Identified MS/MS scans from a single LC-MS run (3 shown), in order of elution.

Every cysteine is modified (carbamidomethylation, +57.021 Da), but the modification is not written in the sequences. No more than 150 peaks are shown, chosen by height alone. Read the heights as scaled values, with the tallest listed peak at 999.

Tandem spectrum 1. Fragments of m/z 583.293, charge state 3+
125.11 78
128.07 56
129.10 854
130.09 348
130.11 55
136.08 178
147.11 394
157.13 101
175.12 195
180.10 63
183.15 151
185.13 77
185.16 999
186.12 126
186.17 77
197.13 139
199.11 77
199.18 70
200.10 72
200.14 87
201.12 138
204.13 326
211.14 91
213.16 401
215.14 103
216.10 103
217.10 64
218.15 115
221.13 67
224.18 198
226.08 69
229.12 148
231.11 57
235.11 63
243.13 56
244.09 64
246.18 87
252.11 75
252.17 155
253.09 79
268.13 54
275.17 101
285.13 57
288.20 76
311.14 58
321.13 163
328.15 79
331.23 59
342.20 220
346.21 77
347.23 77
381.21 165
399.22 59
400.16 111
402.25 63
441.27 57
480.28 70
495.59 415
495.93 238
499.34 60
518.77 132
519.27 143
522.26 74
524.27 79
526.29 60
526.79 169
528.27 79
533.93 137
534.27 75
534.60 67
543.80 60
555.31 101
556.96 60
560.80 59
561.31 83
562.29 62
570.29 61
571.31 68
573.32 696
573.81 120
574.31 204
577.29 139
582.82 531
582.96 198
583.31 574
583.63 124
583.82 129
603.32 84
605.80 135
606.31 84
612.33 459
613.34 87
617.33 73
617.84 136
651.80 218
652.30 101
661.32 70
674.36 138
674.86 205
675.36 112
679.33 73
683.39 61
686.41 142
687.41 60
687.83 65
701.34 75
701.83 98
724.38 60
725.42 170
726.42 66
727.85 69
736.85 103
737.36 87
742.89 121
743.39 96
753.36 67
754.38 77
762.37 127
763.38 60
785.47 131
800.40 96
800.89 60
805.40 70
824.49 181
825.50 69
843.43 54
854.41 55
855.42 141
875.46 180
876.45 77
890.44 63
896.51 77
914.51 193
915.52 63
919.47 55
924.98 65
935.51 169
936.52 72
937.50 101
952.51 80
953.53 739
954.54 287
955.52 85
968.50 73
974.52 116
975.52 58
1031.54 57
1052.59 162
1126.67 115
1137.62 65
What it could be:
  FDHNFEAVRDAVAAGK as its M+1 isotope | 90%
Theoretical neutral mass: 1745.8485 Da
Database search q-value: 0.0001
Fragment matches: y1-H2O (129.10) | y14(3+) (495.59) | y1 (147.11) | y1-NH3 (130.09) | y2 (204.13) | y14(3+) isotope (495.93) | b11(2+) (651.80) | y13(2+) isotope (674.86) | precursor(3+) (582.96) | y13(2+) (674.36) | y15(3+) (533.93) | y12(2+) isotope (617.84) | y2-H2O (186.12) | y14(2+) (742.89) | y13(2+) 2nd isotope (675.36) | b3 (400.16) | b13(2+) (736.85) | b11(2+) isotope (652.30) | y3 (275.17) | y14(2+) isotope (743.39) | y15(2+) (800.40) | b13(2+) isotope (737.36) | y4 (346.21) | y15(3+) isotope (534.27) | b12(2+) (701.34) | y12(2+) (617.33) | b13-H2O(2+) (727.85) | y15(3+) 2nd isotope (534.60) | a2 (235.11) | y11(2+) (543.80) | y1-H2O isotope (130.11)

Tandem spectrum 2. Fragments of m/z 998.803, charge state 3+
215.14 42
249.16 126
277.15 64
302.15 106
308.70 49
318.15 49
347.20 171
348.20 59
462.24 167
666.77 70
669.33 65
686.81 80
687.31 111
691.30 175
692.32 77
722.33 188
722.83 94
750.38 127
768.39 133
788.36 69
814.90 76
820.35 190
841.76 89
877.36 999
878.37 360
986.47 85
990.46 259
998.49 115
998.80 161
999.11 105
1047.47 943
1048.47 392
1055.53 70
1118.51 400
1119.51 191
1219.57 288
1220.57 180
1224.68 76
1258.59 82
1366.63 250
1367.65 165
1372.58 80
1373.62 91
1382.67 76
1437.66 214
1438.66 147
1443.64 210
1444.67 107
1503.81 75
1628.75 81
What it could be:
  YIGAYTVAM[Oxidation]N[Deamidated]GVDAIAFTAGLGENDDATR as its M+1 isotope | 90%
Theoretical neutral mass: 2992.3760 Da
Fragment matches: y8 (877.36) | y10 (1047.47) | y11 (1118.51) | y10 isotope (1048.47) | y8 isotope (878.37) | y12 (1219.57) | y9 (990.46) | y13 (1366.63) | y14 (1437.66) | b14 (1443.64) | y11 isotope (1119.51) | y7 (820.35) | y12 isotope (1220.57) | y6 (691.30) | y3 (347.20) | y4 (462.24) | y14 isotope (1438.66) | b7 (768.39) | b7-H2O (750.38) | a2 (249.16) | b9 (986.47) | b13 (1372.58) | b6 (669.33) | b2 (277.15) | int VAM[Oxidation] (318.15)

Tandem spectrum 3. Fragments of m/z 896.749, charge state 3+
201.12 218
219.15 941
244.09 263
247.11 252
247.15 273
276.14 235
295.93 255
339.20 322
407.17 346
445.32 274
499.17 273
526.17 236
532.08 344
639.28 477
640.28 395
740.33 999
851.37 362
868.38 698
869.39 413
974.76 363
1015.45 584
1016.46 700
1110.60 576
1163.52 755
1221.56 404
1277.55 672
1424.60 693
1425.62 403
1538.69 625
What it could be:
  FVCASNENKVLFDFFQTGEYDR as its M+2 isotope | 85%
Theoretical neutral mass: 2685.2170 Da
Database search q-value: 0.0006
Fragment matches: y6 (740.33) | a2 (219.15) | y7 (868.38) | y11 (1424.60) | y10 (1277.55) | y8 (1015.45) | y5 (639.28) | y7 isotope (869.39) | y11 isotope (1425.62) | y5 isotope (640.28) | y7-NH3 (851.37) | b3 (407.17) | b2 (247.15) | int NE (244.09) | int FQ (276.14)

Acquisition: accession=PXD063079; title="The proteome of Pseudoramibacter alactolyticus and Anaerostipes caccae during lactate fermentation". The study's record names Anaerostipes caccae and Pseudoramibacter alactolyticus. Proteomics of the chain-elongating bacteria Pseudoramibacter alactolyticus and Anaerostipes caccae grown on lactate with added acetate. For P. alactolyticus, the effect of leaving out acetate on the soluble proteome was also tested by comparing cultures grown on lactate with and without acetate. Mid-exponential cell pellets lysed by bead beating in deoxycholate/B-PER, TCA precipitation, reduction/alkylation, trypsin digestion, C18 tip cleanup; label-free nanoLC-MS/MS on Q Exactive, C18, positive mode, Top10 DDA. Experimental condition: material: cells; time: mid-exponential phase. The protease here was trypsin. The instrument in this experiment was Q Exactive; ions were fragmented by HCD.